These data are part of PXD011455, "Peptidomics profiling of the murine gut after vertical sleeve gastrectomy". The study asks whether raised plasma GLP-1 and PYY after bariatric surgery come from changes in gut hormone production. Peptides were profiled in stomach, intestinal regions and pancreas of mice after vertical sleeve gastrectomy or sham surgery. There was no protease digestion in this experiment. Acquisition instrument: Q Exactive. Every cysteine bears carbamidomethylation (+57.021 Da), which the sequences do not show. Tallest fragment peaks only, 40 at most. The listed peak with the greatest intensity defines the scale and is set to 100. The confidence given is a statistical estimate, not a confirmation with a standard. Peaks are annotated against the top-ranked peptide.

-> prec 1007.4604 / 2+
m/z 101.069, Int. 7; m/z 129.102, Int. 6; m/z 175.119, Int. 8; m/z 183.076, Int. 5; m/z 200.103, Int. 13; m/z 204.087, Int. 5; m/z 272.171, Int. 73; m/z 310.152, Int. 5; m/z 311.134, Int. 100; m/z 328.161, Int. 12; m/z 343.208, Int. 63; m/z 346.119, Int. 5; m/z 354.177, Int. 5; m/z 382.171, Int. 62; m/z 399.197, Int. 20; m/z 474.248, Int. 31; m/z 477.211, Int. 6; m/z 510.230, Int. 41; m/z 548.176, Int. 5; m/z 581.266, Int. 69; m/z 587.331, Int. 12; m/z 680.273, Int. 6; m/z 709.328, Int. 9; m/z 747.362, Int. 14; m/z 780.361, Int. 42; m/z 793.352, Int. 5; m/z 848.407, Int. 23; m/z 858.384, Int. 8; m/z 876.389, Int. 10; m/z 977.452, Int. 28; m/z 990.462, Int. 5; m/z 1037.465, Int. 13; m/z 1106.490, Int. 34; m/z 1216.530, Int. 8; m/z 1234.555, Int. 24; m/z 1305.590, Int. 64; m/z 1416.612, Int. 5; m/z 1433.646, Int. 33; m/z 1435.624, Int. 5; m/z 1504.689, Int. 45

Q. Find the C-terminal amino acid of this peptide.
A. It is arginine (R).

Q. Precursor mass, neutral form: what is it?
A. 2012.906 Da, found by subtracting 1.00728 from the m/z and multiplying the difference by 2.

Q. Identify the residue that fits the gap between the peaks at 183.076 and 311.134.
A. The two peaks differ by 128.058; this matches glutamine (Q), residue mass 128.059.

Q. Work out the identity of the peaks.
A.
m/z 101.069: immonium Q
m/z 175.119: y1+
m/z 183.076: b2+
m/z 200.103: int(AQ)
m/z 272.171: y2+
m/z 311.134: b3+
m/z 328.161: int(QAQ)
m/z 343.208: y3+
m/z 354.177: a4+
m/z 382.171: b4+
m/z 399.197: int(AQAQ)
m/z 474.248: y4+
m/z 510.230: b5+
m/z 581.266: b6+
m/z 587.331: y5+
m/z 709.328: b7+
m/z 747.362: y6+
m/z 780.361: b8+
m/z 848.407: y7+
m/z 977.452: y8+
m/z 1037.465: b10+
m/z 1106.490: y9+
m/z 1234.555: y10+
m/z 1305.590: y11+
m/z 1416.612: y12-NH3+
m/z 1433.646: y12+
m/z 1504.689: y13+

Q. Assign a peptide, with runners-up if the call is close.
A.
1. (pyro)-QAQAQAQAQEETCIMAPR (99%)

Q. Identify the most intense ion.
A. Ion: b3+. m/z: 311.134. Corresponds to the first 3 residues (QAQ), charge 1+.

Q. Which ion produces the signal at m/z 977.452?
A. m/z 977.452 represents y8+, namely the last 8 residues (ETCIMAPR), charge 1+.

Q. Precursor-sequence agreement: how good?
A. With a calculated m/z of 1007.4595, the error comes to +0.9 ppm.